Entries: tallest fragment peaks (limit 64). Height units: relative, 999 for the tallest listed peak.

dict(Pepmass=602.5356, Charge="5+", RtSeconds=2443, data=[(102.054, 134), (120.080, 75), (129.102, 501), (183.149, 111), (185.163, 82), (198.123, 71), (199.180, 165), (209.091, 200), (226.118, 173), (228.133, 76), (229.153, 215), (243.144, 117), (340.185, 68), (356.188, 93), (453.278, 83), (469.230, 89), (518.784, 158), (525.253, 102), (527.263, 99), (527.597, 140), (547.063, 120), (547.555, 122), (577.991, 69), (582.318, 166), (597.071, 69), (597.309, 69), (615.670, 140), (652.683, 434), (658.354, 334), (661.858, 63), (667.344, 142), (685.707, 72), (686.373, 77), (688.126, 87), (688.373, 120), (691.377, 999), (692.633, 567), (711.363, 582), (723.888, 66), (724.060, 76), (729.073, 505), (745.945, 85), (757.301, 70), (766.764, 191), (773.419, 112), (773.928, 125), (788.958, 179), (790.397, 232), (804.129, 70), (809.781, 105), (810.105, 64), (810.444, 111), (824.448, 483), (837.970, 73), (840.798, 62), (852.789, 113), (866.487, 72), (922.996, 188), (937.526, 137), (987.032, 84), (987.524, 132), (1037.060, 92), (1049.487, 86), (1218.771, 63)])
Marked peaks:
y9: 1049.487
y9++: 525.253
y12++: 667.344
y13++: 723.888
y14++: 773.419
y17++: 922.996
y17+++: 615.670
y18++: 987.032
y18+++: 658.354
y19+++: 691.377
y20+++: 729.073
y21+++: 766.764
y22+++: 809.781
y23+++: 852.789
b2: 243.144
b4: 453.278
b5: 582.318
b6: 711.363
b6++: 356.188
b7: 824.448
b8: 937.526
y1-H2O: 129.102
b2-NH3: 226.118
int(VQ): 228.133
int(PIE): 340.185
int(PIEE): 469.230
E immonium: 102.054
Proposed peptide: NKPIEEIIVQNGKVIGVKSEGEIARC(+57.02)K, very likely
Modifications: carbamidomethylation on C26; Molecular formula: C130H226N38O41S; Bond coverage: 12 of 26; Source protein: Rab GDP dissociation inhibitor beta (GDI2, P50395)

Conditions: The sample was obtained from Homo sapiens. Fragmentation mode: HCD.